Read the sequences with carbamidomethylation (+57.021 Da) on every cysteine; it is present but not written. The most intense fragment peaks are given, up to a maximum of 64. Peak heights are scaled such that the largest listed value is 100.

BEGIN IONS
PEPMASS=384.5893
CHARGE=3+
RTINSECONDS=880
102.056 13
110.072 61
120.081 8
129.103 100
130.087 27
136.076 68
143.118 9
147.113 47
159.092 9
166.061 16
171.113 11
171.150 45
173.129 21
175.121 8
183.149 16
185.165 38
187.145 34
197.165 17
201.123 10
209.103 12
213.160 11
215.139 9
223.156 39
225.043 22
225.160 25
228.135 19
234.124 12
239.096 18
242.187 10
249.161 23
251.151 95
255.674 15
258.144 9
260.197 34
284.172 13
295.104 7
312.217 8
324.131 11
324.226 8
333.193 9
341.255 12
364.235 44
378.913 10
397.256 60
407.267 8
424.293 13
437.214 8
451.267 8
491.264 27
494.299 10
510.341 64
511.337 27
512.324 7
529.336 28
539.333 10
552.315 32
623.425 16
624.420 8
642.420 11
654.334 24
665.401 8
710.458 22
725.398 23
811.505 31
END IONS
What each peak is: {"147.113": "y1 +K", "260.197": "y2 +I", "397.256": "y3 +H", "510.341": "y4 +I", "255.674": "y4^2+", "623.425": "y5 +I", "312.217": "y5^2+", "710.458": "y6 +S", "811.505": "y7 +T", "242.187": "b2 +KL", "341.255": "b3 +V", "529.336": "b5 +TS", "642.420": "b6 +I", "129.103": "y1-18", "130.087": "y1-17", "225.160": "b2-17", "324.226": "b3-17", "424.293": "b4-18", "378.913": "prec-17^3+", "364.235": "internal IIH", "451.267": "internal SIIH", "110.072": "H immonium"}
Assignment: KLVTSIIHIK [firm]
Chemical formula: C54H98N14O13
Monoisotopic mass: 1150.7438 Da
Precursor mass error: +2.0 ppm
Matched intensity: 44%
Cleavages seen: 8 of 9
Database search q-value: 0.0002
Order taken from the database: K1-L2

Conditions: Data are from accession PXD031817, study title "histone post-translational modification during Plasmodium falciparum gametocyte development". Derived from Plasmodium falciparum 3D7. Saponin-released gametocytes lysed in Triton buffer; histones acid-extracted (0.25 M HCl), TCA-precipitated, separated by SDS-PAGE, three gel slices digested with trypsin, chymotrypsin or elastase; NanoAcquity nanoLC coupled to Q Exactive Plus Orbitrap MS/MS. Conditions of this sample: strain: 3D7; material: gametocytes; extract: acid-extracted histones, in-gel digest. Cleavage enzyme: trypsin. Acquisition was done on Q Exactive Plus.